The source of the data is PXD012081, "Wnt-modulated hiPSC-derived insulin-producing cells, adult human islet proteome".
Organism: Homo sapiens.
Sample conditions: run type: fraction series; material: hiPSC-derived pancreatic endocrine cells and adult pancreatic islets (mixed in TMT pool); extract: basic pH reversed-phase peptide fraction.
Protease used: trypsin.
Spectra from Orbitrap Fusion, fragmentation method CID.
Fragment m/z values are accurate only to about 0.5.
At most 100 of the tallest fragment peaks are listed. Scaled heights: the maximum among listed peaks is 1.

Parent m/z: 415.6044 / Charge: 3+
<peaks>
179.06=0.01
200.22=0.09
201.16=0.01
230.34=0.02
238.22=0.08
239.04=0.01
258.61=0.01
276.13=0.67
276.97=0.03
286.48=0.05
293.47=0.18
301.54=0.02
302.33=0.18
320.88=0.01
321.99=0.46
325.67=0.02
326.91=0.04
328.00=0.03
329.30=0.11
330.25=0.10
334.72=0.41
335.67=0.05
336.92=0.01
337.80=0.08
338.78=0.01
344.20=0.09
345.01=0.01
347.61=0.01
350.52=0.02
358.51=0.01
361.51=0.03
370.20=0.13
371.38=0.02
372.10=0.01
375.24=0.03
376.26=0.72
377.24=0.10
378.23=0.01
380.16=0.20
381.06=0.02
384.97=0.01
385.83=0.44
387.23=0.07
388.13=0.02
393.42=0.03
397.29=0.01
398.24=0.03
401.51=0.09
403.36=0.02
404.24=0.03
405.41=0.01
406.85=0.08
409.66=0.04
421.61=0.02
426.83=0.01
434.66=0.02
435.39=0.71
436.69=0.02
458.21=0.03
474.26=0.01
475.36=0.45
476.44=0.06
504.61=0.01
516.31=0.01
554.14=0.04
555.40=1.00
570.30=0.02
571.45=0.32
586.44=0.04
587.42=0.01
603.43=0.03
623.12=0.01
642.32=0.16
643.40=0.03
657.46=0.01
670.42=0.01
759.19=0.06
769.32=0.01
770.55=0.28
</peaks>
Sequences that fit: {"[TMT6plex]-DILAQVK[TMT6plex]": 0.99}
Theoretical neutral mass: 1243.7906 Da
Mass error: +0.6 ppm
Explained intensity: 50%
Bonds covered: 5 of 6
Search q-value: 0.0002
Order not fixed by the main ion series: D1-I2
What each peak is: 376.26 (y1); 435.39 (b6++); 321.99 (b4++); 475.36 (y2); 385.83 (b5++); 571.45 (b3); 770.55 (b5); 302.33 (y3++); 642.32 (b4); 377.24 (y1 M+1); 337.80 (y4++); 238.22 (y2++); 476.44 (y2 M+1); 586.44 (y3-NH3); 603.43 (y3); 643.40 (b4 M+1); 458.21 (b2); 587.42 (y3-NH3 M+1)